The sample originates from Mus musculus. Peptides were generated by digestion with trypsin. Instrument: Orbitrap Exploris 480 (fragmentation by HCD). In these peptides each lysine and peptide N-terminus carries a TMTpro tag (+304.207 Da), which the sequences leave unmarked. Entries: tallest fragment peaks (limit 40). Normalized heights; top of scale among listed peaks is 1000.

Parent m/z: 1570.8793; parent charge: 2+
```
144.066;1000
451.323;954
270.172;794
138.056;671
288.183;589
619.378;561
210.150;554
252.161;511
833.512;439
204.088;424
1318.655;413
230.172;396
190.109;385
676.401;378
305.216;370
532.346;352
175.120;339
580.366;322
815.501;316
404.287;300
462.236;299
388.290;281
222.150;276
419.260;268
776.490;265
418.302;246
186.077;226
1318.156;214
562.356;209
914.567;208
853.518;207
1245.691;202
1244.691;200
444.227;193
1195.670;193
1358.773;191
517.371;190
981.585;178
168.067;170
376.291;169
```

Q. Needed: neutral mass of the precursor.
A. 3139.744 Da [(m/z − 1.00728) × 2].

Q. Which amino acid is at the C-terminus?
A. Lysine (K)

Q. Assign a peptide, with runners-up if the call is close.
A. NLSPVVSNELLEQAFSQFGPVEK
Match confidence: good
Other candidates: none

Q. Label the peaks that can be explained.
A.
mz,ion
451.323,y1
580.366,y2
776.490,y4
833.512,y5
1195.670,y8
419.260,b1
532.346,b2
619.378,b3
815.501,b5
914.567,b6
1244.691,b9
562.356,y2-H2O
305.216,cleaved tag
1245.691,b9 isotope